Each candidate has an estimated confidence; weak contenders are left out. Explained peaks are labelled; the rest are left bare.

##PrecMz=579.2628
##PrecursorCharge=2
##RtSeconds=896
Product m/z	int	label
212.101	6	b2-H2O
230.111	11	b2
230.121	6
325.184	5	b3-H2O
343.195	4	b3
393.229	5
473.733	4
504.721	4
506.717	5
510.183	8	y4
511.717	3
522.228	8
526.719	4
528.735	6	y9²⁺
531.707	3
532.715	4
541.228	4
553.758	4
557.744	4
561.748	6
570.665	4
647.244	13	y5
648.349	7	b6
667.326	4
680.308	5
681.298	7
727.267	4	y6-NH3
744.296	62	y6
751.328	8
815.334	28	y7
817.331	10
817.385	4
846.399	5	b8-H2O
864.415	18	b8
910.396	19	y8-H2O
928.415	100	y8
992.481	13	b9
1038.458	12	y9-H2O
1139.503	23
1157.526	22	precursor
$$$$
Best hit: TQLAPHSEQM[Oxidation]
Assignment confidence: firm, 99%
Elemental formula: C47H76N14O18S; Calculated monoisotopic mass: 1156.5183 Da; Mass error: -6.2 ppm; Share of listed intensity explained: 72%; Backbone bonds with an ion: 8 of 9; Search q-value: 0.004; Protein: Apolipoprotein A-I (Apoa1, Q00623); Measured neutral mass: 1156.511 Da; Order not fixed by the main ion series: S7-E8

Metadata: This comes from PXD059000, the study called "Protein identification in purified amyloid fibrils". The biological source of the sample is Mus musculus. The digest was prepared with trypsin. The instrument used was timsTOF Pro 2.